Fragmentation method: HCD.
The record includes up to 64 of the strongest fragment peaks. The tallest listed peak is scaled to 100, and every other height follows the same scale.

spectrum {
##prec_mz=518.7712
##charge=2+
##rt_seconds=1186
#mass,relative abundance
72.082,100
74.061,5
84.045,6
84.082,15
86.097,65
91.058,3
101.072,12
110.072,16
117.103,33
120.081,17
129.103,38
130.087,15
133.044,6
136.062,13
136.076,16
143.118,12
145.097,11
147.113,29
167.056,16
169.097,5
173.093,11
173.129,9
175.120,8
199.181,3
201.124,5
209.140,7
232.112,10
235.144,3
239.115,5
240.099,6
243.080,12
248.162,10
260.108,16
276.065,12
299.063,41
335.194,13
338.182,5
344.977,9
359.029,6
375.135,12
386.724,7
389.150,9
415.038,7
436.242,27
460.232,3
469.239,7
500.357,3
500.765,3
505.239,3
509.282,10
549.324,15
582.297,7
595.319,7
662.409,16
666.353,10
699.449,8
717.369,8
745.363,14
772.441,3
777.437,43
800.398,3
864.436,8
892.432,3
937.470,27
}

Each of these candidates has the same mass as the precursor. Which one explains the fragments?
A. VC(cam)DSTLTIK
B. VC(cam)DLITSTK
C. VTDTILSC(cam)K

Answer: B
b and y ions with a match: 7 for A, 11 for B and 4 for C.

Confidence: 99%
Fragment assignments: 72.08 -> imm. V, 86.10 -> imm. L/I, 777.44 -> y7+, 129.10 -> y1-H2O+, 147.11 -> y1+, 436.24 -> y4+, 937.47 -> y8+, 662.41 -> y6+, 260.11 -> b2+, 84.08 -> imm. K-NH3, 130.09 -> y1-NH3+, 549.32 -> y5+, 335.19 -> y3+, 276.07 -> internal-C(cam)D, 375.14 -> b3+, 232.11 -> a2+, 248.16 -> y2+, 389.15 -> internal-C(cam)DL, 469.24 -> y8++, 133.04 -> imm. C(cam), 74.06 -> imm. T, 460.23 -> y8-H2O++